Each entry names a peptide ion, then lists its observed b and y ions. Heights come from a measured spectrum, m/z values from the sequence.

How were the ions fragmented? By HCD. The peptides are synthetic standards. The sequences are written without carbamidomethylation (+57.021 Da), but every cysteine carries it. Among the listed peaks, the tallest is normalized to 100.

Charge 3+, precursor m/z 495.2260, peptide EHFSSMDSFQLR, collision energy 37
175.119	60	y(1)
267.109	80	b(2)
282.169	3	y(4)++
288.203	44	y(2)
414.177	54	b(3)
416.262	100	y(3)
501.209	9	b(4)
563.330	59	y(4)
588.241	16	b(5)
650.362	71	y(5)
719.282	4	b(6)
765.389	50	y(6)
834.309	6	b(7)
896.429	2	y(7)
921.341	3	b(8)

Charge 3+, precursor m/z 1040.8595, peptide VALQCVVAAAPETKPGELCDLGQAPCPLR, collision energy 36
171.113	56	b(2)
175.119	20	y(1)
284.197	21	b(3)
288.203	1	y(2)
385.256	18	y(3)
412.255	18	b(4)
545.286	6	y(4)
572.286	20	b(5)
642.339	50	y(5)
671.354	11	b(6)
700.345	2	y(12)++
713.376	29	y(6)
770.423	2	b(7)
841.435	9	y(7)
841.903	14	y(15)++
898.456	33	y(8)
905.951	9	y(16)++
912.497	1	b(9)
956.474	5	y(17)++
1011.540	63	y(9)
1069.522	12	y(19)++
1105.041	3	y(20)++
1126.567	13	y(10)
1140.559	2	y(21)++
1176.078	3	y(22)++
1225.612	3	y(23)++
1286.598	19	y(11)
1399.682	16	y(12)
1528.725	4	y(13)
1585.746	11	y(14)
1682.799	100	y(15)
1810.894	5	y(16)
1911.942	3	y(17)

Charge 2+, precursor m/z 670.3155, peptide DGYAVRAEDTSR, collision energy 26
175.119	5	y(1)
336.119	3	b(3)
363.199	39	y(3)
407.156	3	b(4)
478.226	4	y(4)
506.225	1	b(5)
612.802	100	y(11)++
662.326	6	b(6)
678.305	3	y(6)
862.405	4	b(8)
977.432	23	b(9)
1165.512	2	b(11)

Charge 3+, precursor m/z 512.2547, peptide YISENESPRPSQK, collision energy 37
147.113	28	y(1)
277.155	19	b(2)
362.203	3	y(3)
400.225	12	y(7)++
459.256	25	y(4)
464.746	6	y(8)++
521.767	34	y(9)++
586.289	9	y(10)++
615.357	6	y(5)
629.805	47	y(11)++
630.796	6	b(11)++
686.347	6	y(12)++
712.410	100	y(6)
799.442	91	y(7)
928.485	41	y(8)
1042.528	56	y(9)
1171.570	3	y(10)
1258.602	6	y(11)

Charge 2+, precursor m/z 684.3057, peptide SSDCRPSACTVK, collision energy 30
147.113	31	y(1)
175.071	2	b(2)
246.181	12	y(2)
347.229	7	y(3)
431.180	3	b(8)++
511.195	4	b(9)++
539.760	100	y(9)++
561.719	8	b(10)++
597.274	9	y(10)++
606.230	9	b(5)
762.381	17	y(7)
861.352	10	b(8)
1021.383	8	b(9)
1122.430	28	b(10)
1221.499	32	b(11)

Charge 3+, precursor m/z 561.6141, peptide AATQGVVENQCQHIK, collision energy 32
143.081	52	b(2)
147.113	69	y(1)
244.129	18	b(3)
260.197	28	y(2)
397.256	24	y(3)
464.227	29	y(7)++
525.314	12	y(4)
528.748	19	y(8)++
578.282	54	y(9)++
627.817	16	y(10)++
656.327	100	y(11)++
685.345	47	y(5)
720.357	16	y(12)++
770.880	22	y(13)++
813.404	23	y(6)
927.447	49	y(7)
1056.489	46	y(8)
1155.557	30	y(9)
1311.647	14	y(11)

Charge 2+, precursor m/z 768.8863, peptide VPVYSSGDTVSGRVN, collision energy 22
197.128	29	b(2)
296.197	29	b(3)
459.260	29	b(4)
532.284	29	y(5)
702.859	57	b(14)++
719.352	100	y(14)++
904.448	14	y(9)
991.480	29	y(10)
1078.512	43	y(11)
1241.576	29	y(12)
1340.644	14	y(13)

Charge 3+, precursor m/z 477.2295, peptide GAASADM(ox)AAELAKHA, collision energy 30
129.066	69	b(2)
200.103	61	b(3)
227.114	54	y(2)
270.169	3	y(5)++
287.135	4	b(4)
334.690	1	y(6)++
355.209	17	y(3)
358.172	2	b(5)
370.208	3	y(7)++
405.727	4	y(8)++
426.246	24	y(4)
473.199	3	b(6)
479.245	28	y(9)++
536.758	34	y(10)++
539.330	21	y(5)
572.277	2	y(11)++
615.793	100	y(12)++
620.234	8	b(7)
651.311	30	y(13)++
668.373	30	y(6)
670.817	7	b(14)++
691.272	5	b(8)
739.410	32	y(7)
810.447	26	y(8)
957.482	6	y(9)
1072.509	3	y(10)

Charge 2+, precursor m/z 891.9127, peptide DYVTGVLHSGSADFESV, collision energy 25
118.086	11	y(1)
205.118	100	y(2)
279.098	92	b(2)
334.161	20	y(3)
378.166	55	b(3)
479.214	26	b(4)
481.229	10	y(4)
518.223	9	y(10)++
536.235	11	b(5)
596.256	7	y(5)
635.304	28	b(6)
651.802	20	b(13)++
703.333	12	y(14)++
725.336	23	b(14)++
748.388	13	b(7)
752.868	12	y(15)++
789.857	47	b(15)++
833.373	32	b(16)++
885.446	14	b(8)
898.379	8	y(9)
1029.500	6	b(10)
1035.438	15	y(10)
1116.532	13	b(11)
1148.522	22	y(11)
1187.569	25	b(12)
1247.590	6	y(12)
1302.596	41	b(13)
1304.612	22	y(13)
1405.659	26	y(14)
1449.664	20	b(14)
1578.707	13	b(15)

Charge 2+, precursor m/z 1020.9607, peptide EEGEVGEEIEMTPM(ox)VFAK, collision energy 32
147.113	47	y(1)
218.150	37	y(2)
259.092	58	b(2)
316.114	87	b(3)
365.218	87	y(3)
445.157	68	b(4)
464.287	29	y(4)
544.225	16	b(5)
601.246	18	b(6)
708.375	100	y(6)
730.289	11	b(7)
809.423	34	y(7)
859.332	11	b(8)
940.463	37	y(8)
972.416	8	b(9)
1069.506	68	y(9)
1101.458	5	b(10)
1182.590	45	y(10)
1311.632	34	y(11)
1440.675	13	y(12)
1497.696	66	y(13)
1596.765	16	y(14)

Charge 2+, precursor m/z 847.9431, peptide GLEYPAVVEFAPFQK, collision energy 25
147.113	2	y(1)
171.113	24	b(2)
275.171	1	y(2)
300.155	50	b(3)
422.240	1	y(3)
463.219	15	b(4)
519.293	35	y(4)
560.271	5	b(5)
590.330	10	y(5)
616.837	48	y(11)++
631.309	4	b(6)
698.369	29	y(12)++
730.377	12	b(7)
737.398	10	y(6)
829.445	6	b(8)
866.441	18	y(7)
958.488	2	b(9)
965.509	30	y(8)
1064.578	9	y(9)
1105.556	2	b(10)
1135.615	9	y(10)
1176.594	6	b(11)
1232.667	100	y(11)
1395.731	6	y(12)
1524.773	1	y(13)

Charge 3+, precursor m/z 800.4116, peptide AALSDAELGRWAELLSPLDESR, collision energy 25
143.081	4	b(2)
175.119	3	y(1)
256.166	8	b(3)
358.682	22	y(6)++
402.198	10	y(7)++
585.799	4	b(11)++
621.317	20	b(12)++
685.839	70	b(13)++
716.357	76	y(6)
742.381	41	b(14)++
771.388	4	b(8)
786.412	8	y(13)++
798.923	8	b(15)++
803.389	100	y(7)
814.923	20	y(14)++
842.439	14	b(16)++
871.465	14	y(15)++
916.473	40	y(8)
935.987	13	y(16)++
971.505	17	y(17)++
984.511	7	b(10)
1029.019	22	y(18)++
1072.535	40	y(19)++
1129.077	7	y(20)++
1158.600	8	y(10)
1170.590	4	b(11)
1229.637	3	y(11)
1241.627	8	b(12)
1370.670	21	b(13)
1483.754	8	b(14)

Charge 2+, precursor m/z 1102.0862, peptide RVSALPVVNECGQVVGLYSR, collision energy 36
175.119	70	y(1)
256.177	6	b(2)
262.151	22	y(2)
414.246	30	b(4)
425.214	20	y(3)
527.330	100	b(5)
533.306	7	b(10)++
538.298	12	y(4)
595.320	36	y(5)
694.388	19	y(6)
705.862	9	b(13)++
723.451	30	b(7)
755.396	9	b(14)++
793.457	14	y(7)
822.520	53	b(8)
921.515	7	y(8)
936.562	18	b(9)
978.537	17	y(9)
1065.605	42	b(10)
1138.567	44	y(10)
1225.636	11	b(11)
1267.610	17	y(11)
1282.657	16	b(12)
1381.653	22	y(12)
1410.716	21	b(13)
1480.721	29	y(13)
1509.784	16	b(14)
1579.790	8	y(14)
1608.853	13	b(15)
1665.874	10	b(16)
1676.842	91	y(15)
1789.927	11	y(16)
1860.964	7	y(17)
1947.996	9	y(18)